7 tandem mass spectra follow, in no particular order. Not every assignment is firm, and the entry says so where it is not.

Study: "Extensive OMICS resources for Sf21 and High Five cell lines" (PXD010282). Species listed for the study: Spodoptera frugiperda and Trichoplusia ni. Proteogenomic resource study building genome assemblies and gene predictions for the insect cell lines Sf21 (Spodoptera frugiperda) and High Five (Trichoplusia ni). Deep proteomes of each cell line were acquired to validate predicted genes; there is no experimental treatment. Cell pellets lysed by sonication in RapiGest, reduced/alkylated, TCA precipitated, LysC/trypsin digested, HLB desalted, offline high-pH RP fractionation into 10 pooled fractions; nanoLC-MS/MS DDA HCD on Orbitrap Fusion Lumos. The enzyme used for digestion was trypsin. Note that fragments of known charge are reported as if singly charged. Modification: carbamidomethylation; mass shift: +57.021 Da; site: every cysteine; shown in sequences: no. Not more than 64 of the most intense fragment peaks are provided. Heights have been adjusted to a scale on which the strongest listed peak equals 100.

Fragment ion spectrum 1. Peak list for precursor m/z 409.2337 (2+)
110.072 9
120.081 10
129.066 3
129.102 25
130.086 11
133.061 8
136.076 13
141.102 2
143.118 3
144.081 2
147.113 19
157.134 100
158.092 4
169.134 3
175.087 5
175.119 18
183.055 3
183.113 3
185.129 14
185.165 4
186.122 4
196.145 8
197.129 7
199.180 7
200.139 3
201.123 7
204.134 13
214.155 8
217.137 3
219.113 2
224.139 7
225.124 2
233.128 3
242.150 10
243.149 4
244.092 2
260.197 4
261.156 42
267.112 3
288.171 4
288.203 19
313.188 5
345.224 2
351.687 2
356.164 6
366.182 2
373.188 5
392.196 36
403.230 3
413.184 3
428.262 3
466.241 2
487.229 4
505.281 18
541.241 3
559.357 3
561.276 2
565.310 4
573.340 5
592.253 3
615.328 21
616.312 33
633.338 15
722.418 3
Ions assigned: 147.113 -> y1 | 204.134 -> y2 | 261.156 -> y3 | 392.196 -> y4 | 505.281 -> y5 | 633.338 -> y6 | 185.129 -> b2 | 313.188 -> b3 | 129.102 -> y1-H2O | 130.086 -> y1-NH3 | 186.122 -> y2-H2O | 616.312 -> y6-NH3 | 157.134 -> a2 | 214.155 -> internal IQ-CO | 242.150 -> internal IQ | 373.188 -> internal QLM
Candidate: AIQLMGGK
Chance of being right: 0.95
PTMs: none

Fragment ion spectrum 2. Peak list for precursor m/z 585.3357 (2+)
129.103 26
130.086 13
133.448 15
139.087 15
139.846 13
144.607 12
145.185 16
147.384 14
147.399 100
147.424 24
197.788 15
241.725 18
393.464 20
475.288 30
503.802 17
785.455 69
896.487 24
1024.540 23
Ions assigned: 475.288 -> y4 | 785.455 -> y7 | 129.103 -> y1-H2O | 130.086 -> y1-NH3 | 896.487 -> y8-NH3 | 1024.540 -> y9-NH3
Candidate: KQQPNVSQLK
Chance of being right: 0.60

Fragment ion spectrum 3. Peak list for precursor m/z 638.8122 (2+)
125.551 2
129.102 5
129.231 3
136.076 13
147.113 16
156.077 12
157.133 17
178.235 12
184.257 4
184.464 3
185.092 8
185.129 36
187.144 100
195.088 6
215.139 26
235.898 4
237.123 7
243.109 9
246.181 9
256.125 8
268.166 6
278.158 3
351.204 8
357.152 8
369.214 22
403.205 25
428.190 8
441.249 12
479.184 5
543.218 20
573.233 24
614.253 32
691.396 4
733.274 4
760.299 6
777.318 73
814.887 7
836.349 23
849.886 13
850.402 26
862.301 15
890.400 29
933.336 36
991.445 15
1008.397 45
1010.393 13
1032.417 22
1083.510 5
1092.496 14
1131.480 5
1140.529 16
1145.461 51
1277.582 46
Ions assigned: no assignments
Candidate: unknown

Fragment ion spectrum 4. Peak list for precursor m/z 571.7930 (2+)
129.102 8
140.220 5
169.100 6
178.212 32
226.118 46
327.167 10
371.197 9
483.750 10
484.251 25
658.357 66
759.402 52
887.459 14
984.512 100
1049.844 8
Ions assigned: 658.357 -> y6 | 759.402 -> y7 | 887.459 -> y8 | 984.512 -> y9 | 371.197 -> y7-H2O(2+) | 483.750 -> y9-H2O(2+) | 484.251 -> y9-NH3(2+) | 226.118 -> internal PQ | 327.167 -> internal PQT
Candidate: SAPQTPSLGER
Chance of being right: 0.90
PTMs: none

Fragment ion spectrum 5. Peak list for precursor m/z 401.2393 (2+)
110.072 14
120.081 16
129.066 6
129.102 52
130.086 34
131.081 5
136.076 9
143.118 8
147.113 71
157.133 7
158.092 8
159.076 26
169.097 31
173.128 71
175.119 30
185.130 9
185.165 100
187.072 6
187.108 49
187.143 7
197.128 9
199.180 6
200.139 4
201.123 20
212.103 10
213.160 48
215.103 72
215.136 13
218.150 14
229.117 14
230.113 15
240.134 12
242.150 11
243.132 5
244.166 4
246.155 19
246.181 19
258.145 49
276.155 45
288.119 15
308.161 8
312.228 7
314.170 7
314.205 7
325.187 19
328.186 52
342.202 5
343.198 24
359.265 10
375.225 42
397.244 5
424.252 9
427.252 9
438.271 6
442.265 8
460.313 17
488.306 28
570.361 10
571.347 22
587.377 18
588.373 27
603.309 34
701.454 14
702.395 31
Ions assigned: 147.113 -> y1 | 276.155 -> y2 | 375.225 -> y3 | 488.306 -> y4 | 587.377 -> y5 | 702.395 -> y6 | 215.103 -> b2 | 314.170 -> b3 | 427.252 -> b4 | 129.102 -> y1-H2O | 130.086 -> y1-NH3 | 258.145 -> y2-H2O | 187.108 -> a2 | 312.228 -> internal VLV | 328.186 -> internal DVL | 342.202 -> internal LVE
Candidate: VDVLVEK
Chance of being right: 0.90
PTMs: none

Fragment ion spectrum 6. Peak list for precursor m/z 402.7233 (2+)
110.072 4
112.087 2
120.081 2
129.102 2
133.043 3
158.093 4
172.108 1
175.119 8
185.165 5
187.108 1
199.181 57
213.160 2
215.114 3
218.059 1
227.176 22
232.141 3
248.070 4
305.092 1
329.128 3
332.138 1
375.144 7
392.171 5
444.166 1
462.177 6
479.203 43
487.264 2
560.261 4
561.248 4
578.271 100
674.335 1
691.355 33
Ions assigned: 175.119 -> y1 | 232.141 -> y2 | 392.171 -> y3 | 479.203 -> y4 | 578.271 -> y5 | 691.355 -> y6 | 227.176 -> b2 | 158.093 -> y1-NH3 | 215.114 -> y2-NH3 | 375.144 -> y3-NH3 | 462.177 -> y4-NH3 | 560.261 -> y5-H2O | 561.248 -> y5-NH3 | 674.335 -> y6-NH3 | 199.181 -> a2 | 185.165 -> internal LV-CO | 187.108 -> internal VS | 213.160 -> internal LV | 218.059 -> internal CG | 248.070 -> internal SC | 305.092 -> internal SCG | 112.087 -> R-NH3 immonium | 133.043 -> C(cam) immonium
Candidate: ILVSCGR
Chance of being right: 0.95
PTMs: only the fixed ones

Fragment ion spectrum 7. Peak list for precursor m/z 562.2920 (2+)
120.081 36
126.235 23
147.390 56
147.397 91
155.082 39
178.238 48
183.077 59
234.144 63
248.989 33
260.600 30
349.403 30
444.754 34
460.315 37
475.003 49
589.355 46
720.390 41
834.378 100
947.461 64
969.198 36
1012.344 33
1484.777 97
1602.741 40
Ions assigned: no assignments
Candidate: unknown